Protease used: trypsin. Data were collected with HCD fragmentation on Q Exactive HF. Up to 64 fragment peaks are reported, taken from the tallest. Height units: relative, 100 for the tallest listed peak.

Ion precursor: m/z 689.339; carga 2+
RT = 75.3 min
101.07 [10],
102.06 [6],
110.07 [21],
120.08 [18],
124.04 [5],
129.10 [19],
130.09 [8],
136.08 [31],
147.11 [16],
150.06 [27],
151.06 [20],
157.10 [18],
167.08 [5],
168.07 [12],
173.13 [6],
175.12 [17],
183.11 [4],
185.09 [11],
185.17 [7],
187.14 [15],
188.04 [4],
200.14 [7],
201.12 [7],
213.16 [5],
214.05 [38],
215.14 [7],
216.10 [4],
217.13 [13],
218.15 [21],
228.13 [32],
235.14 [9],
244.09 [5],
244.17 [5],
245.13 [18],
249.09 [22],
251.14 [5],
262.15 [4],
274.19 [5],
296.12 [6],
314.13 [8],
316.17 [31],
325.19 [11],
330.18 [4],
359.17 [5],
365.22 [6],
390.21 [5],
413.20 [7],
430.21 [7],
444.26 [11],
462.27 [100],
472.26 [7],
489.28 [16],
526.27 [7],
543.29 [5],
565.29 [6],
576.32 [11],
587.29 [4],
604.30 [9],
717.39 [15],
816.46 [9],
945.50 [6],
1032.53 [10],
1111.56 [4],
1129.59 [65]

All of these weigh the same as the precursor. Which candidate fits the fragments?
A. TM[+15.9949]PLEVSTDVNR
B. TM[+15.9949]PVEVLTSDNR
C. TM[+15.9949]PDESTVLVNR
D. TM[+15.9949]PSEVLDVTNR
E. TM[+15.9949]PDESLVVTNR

Option: D; peptide: TM[+15.9949]PSEVLDVTNR. Ion matches (b and y): 6 for A, 5 for B, 5 for C, 11 for D and 7 for E.

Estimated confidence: high
Ion assignments: 175.12 (y1) | 390.21 (y3) | 489.28 (y4) | 604.30 (y5) | 717.39 (y6) | 816.46 (y7) | 945.50 (y8) | 1032.53 (y9) | 1129.59 (y10) | 565.29 (y10++) | 249.09 (b2) | 472.26 (y4-NH3) | 587.29 (y5-NH3) | 1111.56 (y10-H2O) | 185.09 (b2-CH4SO) | 296.12 (internal PSE-H2O) | 314.13 (internal PSE) | 413.20 (internal PSEV) | 102.06 (immonium E)